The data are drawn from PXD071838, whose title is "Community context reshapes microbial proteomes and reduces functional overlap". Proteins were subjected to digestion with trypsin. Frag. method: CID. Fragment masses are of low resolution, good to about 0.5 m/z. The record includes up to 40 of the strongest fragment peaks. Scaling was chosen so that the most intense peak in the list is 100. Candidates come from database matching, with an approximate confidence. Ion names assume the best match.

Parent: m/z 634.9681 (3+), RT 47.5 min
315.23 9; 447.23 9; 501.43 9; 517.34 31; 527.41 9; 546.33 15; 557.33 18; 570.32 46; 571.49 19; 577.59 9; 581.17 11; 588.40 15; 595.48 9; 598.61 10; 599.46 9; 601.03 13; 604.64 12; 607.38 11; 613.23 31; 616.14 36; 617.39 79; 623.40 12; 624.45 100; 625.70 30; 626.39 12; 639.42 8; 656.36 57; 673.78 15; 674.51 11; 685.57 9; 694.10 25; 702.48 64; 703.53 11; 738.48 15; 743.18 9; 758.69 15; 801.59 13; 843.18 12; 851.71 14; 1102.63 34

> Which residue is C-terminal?
Lysine (K).

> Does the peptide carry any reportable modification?
No, nothing to report.

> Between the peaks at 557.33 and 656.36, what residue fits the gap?
Gap of 99.03 observed, consistent with residue mass 99.07 for valine (V).

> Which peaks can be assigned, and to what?
  315.23 b3
  517.34 y4
  557.33 b5
  581.17 y10++
  588.40 y5
  624.45 y11++
  639.42 b6-NH3
  656.36 b6
  673.78 y12++
  694.10 b13++
  702.48 y6
  703.53 y6 isotope
  738.48 y13++
  758.69 b14++
  801.59 y7
  1102.63 b10

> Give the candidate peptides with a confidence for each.
AENIEVSDDEVNAELQK, 0.99